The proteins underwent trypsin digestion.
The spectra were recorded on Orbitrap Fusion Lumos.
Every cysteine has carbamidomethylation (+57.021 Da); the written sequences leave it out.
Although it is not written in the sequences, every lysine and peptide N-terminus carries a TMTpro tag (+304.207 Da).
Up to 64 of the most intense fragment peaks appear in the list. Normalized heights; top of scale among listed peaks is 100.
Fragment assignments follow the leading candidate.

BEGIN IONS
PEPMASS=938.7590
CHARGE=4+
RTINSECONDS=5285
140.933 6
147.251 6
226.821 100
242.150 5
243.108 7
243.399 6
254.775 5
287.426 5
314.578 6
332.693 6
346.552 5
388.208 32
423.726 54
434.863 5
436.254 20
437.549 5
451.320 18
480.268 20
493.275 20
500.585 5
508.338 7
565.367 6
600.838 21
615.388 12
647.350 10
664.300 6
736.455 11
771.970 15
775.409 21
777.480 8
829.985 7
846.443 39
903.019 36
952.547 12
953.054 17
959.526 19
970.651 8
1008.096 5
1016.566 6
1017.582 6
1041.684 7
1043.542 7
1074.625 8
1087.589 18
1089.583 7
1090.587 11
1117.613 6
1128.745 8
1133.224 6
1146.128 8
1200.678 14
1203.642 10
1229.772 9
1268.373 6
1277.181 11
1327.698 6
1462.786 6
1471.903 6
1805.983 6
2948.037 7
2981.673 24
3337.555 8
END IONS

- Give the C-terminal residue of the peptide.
  The residue is lysine (K).

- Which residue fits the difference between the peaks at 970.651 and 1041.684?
  It works out to 71.033, which fits alanine (A) (residue mass 71.037).

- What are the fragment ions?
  {"b1": 436.254, "y1": 451.320, "b2": 493.275, "y6^2": 615.388, "b4": 647.350, "y8^2": 736.455, "y9^2": 771.970, "b5": 775.409, "b6": 846.443, "y11^2": 903.019, "y12^2": 952.547, "y12^2 iso1": 953.054, "b7": 959.526, "y3": 970.651, "y13^2": 1016.566, "y4": 1041.684, "b8": 1087.589, "b9": 1200.678, "y6": 1229.772, "b11": 1462.786, "y8": 1471.903}

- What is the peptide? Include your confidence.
  MGPGQALQLFDGSNQVFDAEITSASKK 99%